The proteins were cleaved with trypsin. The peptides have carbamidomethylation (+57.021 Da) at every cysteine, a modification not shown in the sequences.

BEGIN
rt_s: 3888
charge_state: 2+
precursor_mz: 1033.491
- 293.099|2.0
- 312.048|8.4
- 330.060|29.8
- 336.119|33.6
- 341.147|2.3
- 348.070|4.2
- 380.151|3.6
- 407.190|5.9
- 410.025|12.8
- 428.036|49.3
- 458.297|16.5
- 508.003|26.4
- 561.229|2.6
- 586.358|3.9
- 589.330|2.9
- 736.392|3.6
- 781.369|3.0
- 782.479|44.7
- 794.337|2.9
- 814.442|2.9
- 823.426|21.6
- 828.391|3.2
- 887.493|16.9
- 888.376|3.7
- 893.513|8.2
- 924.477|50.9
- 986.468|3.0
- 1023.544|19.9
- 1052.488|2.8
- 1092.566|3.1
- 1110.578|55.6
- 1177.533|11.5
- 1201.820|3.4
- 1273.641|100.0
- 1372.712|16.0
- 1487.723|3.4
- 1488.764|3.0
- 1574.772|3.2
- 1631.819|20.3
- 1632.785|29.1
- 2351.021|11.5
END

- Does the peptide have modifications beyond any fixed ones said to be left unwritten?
  The answer is no.

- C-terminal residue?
  It is arginine (R).

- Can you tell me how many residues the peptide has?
  Length: 19 residues.

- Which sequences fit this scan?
  DYGVGSDVYSVTSFTELAR 99%

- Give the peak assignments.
  336.119 b(3); 561.229 b(6)-H2O; 589.330 y(5); 736.392 y(6); 823.426 y(7); 924.477 y(8); 1023.544 y(9); 1092.566 y(10)-H2O; 1110.578 y(10); 1273.641 y(11); 1372.712 y(12); 1487.723 y(13); 1574.772 y(14)